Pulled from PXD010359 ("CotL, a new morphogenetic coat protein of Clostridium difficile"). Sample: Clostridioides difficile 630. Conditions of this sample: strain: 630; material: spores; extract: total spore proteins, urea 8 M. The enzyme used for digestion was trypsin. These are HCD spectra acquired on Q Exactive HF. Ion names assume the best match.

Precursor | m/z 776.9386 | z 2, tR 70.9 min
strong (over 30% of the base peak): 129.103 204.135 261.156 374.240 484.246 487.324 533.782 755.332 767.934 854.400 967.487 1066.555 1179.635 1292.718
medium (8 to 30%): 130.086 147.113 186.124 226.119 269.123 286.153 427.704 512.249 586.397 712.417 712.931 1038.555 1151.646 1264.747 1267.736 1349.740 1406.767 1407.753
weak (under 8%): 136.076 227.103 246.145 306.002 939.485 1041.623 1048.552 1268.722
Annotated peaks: 147.113 y1 +K, 204.135 y2 +G, 261.156 y3 +G, 374.240 y4 +L, 487.324 y5 +L, 586.397 y6 +V, 1041.623 y11, 1267.736 y13 +PE, 712.417 y14(2+) +R, 286.153 b2 +ER, 512.249 b4 +PE, 755.332 b7 +AGD, 854.400 b8 +V, 427.704 b8(2+), 967.487 b9 +I, 484.246 b9(2+), 1066.555 b10 +V, 533.782 b10(2+), 1179.635 b11 +L, 1292.718 b12 +L, 1349.740 b13 +G, 1406.767 b14 +G, 129.103 y1-18, 130.086 y1-17, 186.124 y2-18, 269.123 b2-17, 1048.552 b10-18, 939.485 a9, 1038.555 a10, 1151.646 a11, 767.934 prec-18(2+), 227.103 PE internal
Peptide call: ERPEAGDVIVLLGGK
Certainty: confident
Formula: C68H117N19O22; Error: +0.4 ppm; Intensity explained: 94%; Bond coverage: 11 of 14; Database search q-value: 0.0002; From protein: Phosphoribosylformylglycinamidine synthase (purL, Q18CW3)